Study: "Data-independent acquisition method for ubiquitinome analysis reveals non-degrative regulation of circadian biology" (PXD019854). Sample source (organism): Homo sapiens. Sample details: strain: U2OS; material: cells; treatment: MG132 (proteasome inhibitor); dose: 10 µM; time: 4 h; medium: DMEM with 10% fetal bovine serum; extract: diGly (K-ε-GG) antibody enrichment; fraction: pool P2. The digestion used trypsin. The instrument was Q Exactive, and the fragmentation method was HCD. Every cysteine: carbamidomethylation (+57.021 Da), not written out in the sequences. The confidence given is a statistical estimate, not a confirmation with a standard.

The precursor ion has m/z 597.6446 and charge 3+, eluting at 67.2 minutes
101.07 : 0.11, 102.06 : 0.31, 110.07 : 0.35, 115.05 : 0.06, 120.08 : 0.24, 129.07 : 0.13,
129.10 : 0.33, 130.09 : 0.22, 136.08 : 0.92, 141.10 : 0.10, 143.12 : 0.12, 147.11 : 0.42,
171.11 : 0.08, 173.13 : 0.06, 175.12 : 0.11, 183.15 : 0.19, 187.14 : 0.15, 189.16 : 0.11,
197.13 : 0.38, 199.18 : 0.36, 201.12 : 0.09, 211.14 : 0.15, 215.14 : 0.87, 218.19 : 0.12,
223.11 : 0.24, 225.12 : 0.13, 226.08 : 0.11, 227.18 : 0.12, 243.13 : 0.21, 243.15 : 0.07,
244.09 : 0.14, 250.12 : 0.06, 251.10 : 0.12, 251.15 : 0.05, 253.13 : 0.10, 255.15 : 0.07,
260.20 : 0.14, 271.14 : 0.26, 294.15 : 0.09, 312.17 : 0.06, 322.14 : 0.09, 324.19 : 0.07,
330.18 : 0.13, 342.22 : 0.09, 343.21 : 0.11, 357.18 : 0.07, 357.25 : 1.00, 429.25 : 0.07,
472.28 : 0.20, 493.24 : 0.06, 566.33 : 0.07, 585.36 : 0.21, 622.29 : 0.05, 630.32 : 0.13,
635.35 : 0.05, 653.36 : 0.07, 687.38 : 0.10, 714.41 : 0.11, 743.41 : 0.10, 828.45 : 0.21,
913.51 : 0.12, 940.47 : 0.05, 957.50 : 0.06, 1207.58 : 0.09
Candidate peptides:
* EIVK[GG]SYENELDPLK	firm, 99%
Mods: a diglycine remnant of ubiquitin on K4
Chemical formula: C79H127N19O28
Calculated monoisotopic mass: 1789.9098 Da
Precursor mass error: +1.2 ppm
Matched intensity: 64%
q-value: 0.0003
Protein match: DNA repair protein RAD50 (RAD50, Q92878)
Location: 239-252
Species: Homo sapiens
Observed mass: 1789.912 Da
Order taken from the database: E1-I2, V3-K4, S5-Y6
Peak annotations:
101.07 : 0.11 <?>, 102.06 : 0.31 <a1>, 110.07 : 0.35 <?>, 115.05 : 0.06 <?>, 120.08 : 0.24 <?>, 129.07 : 0.13 <?>,
129.10 : 0.33 <y1-H2O>, 130.09 : 0.22 <y1-NH3>, 136.08 : 0.92 <imm. Y>, 141.10 : 0.10 <?>, 143.12 : 0.12 <?>, 147.11 : 0.42 <y1>,
171.11 : 0.08 <?>, 173.13 : 0.06 <?>, 175.12 : 0.11 <?>, 183.15 : 0.19 <PL-CO internal>, 187.14 : 0.15 <?>, 189.16 : 0.11 <?>,
197.13 : 0.38 <?>, 199.18 : 0.36 <?>, 201.12 : 0.09 <?>, 211.14 : 0.15 <PL internal>, 215.14 : 0.87 <a2>, 218.19 : 0.12 <?>,
223.11 : 0.24 <SY-CO internal>, 225.12 : 0.13 <b2-H2O>, 226.08 : 0.11 <EN-H2O internal>, 227.18 : 0.12 <?>, 243.13 : 0.21 <b2>, 243.15 : 0.07 <?>,
244.09 : 0.14 <EN internal>, 250.12 : 0.06 <?>, 251.10 : 0.12 <SY internal>, 251.15 : 0.05 <?>, 253.13 : 0.10 <?>, 255.15 : 0.07 <?>,
260.20 : 0.14 <y2>, 271.14 : 0.26 <?>, 294.15 : 0.09 <?>, 312.17 : 0.06 <K[GG]S-H2O internal>, 322.14 : 0.09 <?>, 324.19 : 0.07 <b3-H2O>,
330.18 : 0.13 <K[GG]S internal>, 342.22 : 0.09 <VK[GG] internal>, 343.21 : 0.11 <?>, 357.18 : 0.07 <NEL internal>, 357.25 : 1.00 <y3>, 429.25 : 0.07 <VK[GG]S internal>,
472.28 : 0.20 <y4>, 493.24 : 0.06 <K[GG]SY internal>, 566.33 : 0.07 <b4-H2O>, 585.36 : 0.21 <y5>, 622.29 : 0.05 <K[GG]SYE internal>, 630.32 : 0.13 <?>,
635.35 : 0.05 <?>, 653.36 : 0.07 <b5-H2O>, 687.38 : 0.10 <?>, 714.41 : 0.11 <y6>, 743.41 : 0.10 <?>, 828.45 : 0.21 <y7>,
913.51 : 0.12 <?>, 940.47 : 0.05 <y8-NH3>, 957.50 : 0.06 <y8>, 1207.58 : 0.09 <y10>